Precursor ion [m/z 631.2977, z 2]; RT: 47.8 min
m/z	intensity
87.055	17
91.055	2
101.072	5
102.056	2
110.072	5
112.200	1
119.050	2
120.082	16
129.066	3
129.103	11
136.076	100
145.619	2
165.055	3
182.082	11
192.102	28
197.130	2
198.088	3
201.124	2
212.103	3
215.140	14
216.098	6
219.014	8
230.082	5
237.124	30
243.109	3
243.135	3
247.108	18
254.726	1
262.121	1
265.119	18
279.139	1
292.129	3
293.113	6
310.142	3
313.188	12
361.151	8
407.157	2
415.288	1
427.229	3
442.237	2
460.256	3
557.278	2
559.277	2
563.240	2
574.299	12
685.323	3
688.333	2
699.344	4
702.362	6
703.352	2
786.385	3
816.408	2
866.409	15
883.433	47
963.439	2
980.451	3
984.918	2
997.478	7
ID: YTNPSKFNQY, near certain
Chemical formula: C58H80N14O18
Calculated monoisotopic mass: 1260.5775 Da
Mass error: +2.6 ppm
Cleavages seen: 6 of 9
Organism: Homo sapiens
Precursor neutral mass: 1260.581 Da
Fragment ions: 182.08: y(1) | 310.14: y(2) | 699.34: y(5) | 786.39: y(6) | 883.43: y(7) | 997.48: y(8) | 265.12: b(2) | 563.24: b(5) | 292.13: y(2)-H2O | 293.11: y(2)-NH3 | 407.16: y(3)-NH3 | 866.41: y(7)-NH3 | 980.45: y(8)-NH3 | 247.11: b(2)-H2O | 361.15: b(3)-H2O | 237.12: a(2) | 198.09: int(TN-H2O) | 212.10: int(NP) | 216.10: int(TN) | 243.11: int(NQ) | 262.12: int(FN) | 313.19: int(PSK) | 427.23: int(NPSK) | 460.26: int(PSKF) | 574.30: int(PSKFN) | 702.36: int(PSKFNQ) | 87.06: imm N | 101.07: imm Q | 120.08: imm F | 136.08: imm Y

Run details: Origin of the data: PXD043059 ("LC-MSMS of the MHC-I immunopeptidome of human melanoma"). Origin (species): Homo sapiens. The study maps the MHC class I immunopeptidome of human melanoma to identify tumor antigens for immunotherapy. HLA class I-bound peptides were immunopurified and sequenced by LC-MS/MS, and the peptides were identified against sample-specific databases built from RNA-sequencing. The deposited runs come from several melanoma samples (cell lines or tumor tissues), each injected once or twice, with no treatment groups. The peptides were analyzed without enzymatic digestion. Analysis was carried out on orbitrap.